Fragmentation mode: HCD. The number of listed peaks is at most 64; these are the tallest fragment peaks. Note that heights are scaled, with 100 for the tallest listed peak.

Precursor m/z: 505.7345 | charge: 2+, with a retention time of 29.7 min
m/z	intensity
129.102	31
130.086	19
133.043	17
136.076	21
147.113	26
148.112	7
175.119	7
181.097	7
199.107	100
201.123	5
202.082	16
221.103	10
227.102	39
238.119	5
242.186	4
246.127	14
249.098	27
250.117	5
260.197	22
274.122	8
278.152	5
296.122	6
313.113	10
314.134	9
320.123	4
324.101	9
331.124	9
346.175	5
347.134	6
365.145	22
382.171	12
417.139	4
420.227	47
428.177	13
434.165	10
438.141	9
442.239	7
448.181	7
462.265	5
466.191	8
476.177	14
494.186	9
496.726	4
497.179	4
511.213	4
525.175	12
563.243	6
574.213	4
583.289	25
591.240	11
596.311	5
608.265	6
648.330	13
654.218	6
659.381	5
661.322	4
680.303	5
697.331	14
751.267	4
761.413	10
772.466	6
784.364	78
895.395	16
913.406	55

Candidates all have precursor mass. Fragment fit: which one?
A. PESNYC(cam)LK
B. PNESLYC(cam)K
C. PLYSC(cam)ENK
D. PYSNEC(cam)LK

A fits best. Per candidate, the matched b and y ions number 12 for A, 4 for B, 2 for C and 6 for D.

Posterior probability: 0.99
Assigned peaks: y1-H2O at 129.102, y1-NH3 at 130.086, immonium C(cam) at 133.043, immonium Y at 136.076, y1 at 147.113, a2 at 199.107, internal SN at 202.082, b2 at 227.102, y2-H2O at 242.186, internal C(cam)L-CO at 246.127, y2 at 260.197, internal C(cam)L at 274.122, b3-H2O at 296.122, internal ESN-H2O at 313.113, b3 at 314.134, internal YC(cam) at 324.101, internal ESN at 331.124, internal SNY-H2O at 347.134, internal SNY at 365.145, y3 at 420.227, b4 at 428.177, internal NYC(cam) at 438.141, internal ESNY at 494.186, p-H2O++ at 496.726, internal SNYC(cam) at 525.175, a5 at 563.243, b5-NH3 at 574.213, y4 at 583.289, b5 at 591.240, y5-NH3 at 680.303, y5 at 697.331, b6 at 751.267, y6 at 784.364, y7-H2O at 895.395, y7 at 913.406